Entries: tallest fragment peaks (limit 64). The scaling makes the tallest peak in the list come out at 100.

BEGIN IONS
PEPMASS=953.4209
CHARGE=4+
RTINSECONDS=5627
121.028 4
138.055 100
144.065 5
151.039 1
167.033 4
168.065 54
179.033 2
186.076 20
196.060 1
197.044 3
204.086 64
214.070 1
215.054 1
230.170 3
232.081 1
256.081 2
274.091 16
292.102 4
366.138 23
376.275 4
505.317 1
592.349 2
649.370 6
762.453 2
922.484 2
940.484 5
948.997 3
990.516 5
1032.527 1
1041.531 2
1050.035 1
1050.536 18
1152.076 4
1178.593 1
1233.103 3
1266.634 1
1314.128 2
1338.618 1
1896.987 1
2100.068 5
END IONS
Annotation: 376.275 y1 +K[TMT6plex], 505.317 y2 +E, 592.349 y3 +S, 649.370 y4 +G, 762.453 y5 +I, 922.484 y6 +C[Carbamidomethyl], 1266.634 y9 +C[Carbamidomethyl]AL, 138.055 HexNAc fragment oxonium, 144.065 HexNAc fragment oxonium, 168.065 HexNAc-2H2O oxonium, 186.076 HexNAc-H2O oxonium, 204.086 HexNAc oxonium, 274.091 NeuAc-H2O oxonium, 292.102 NeuAc oxonium, 366.138 HexHexNAc oxonium, 948.997 Y0^2, 1050.536 Y1^2, 1152.076 Y2^2, 1233.103 Y3^2, 1314.128 Y4^2, 1896.987 Y0, 2100.068 Y1, 230.170 intact tag
Best hit: [TMT6plex]-N[Glycan:HexNAc4Hex5NeuAc1]SSLC[Carbamidomethyl]ALC[Carbamidomethyl]IGSEK[TMT6plex]
Probability: 0.90
Not ruled out: none close
Modified residues: a TMT 6/10/11-plex tag on the N-terminus, an N-glycan of composition HexNAc4Hex5NeuAc1 on N1, carbamidomethylation on C5, carbamidomethylation on C8 and a TMT 6/10/11-plex tag on K13
Elemental formula: C146[13C]8H258N24[15N]2O79S2
Precursor mass error: -2.0 ppm
Cleavages seen: 7 of 12
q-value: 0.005
From protein: Serotransferrin (TF, Q29443)
Organism: Bos taurus
Order taken from the database: N1-L4, C5-L7

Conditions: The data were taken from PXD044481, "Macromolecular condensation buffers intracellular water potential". The material is from Mus musculus. Experimental condition: material: primary lung fibroblasts; tmt channels: control, hypoosmotic, hyperosmotic, low temperature, high temperature (duplicates) mixed in one run. Cleaved with trypsin. Fragmentation by HCD; spectra measured on Q Exactive.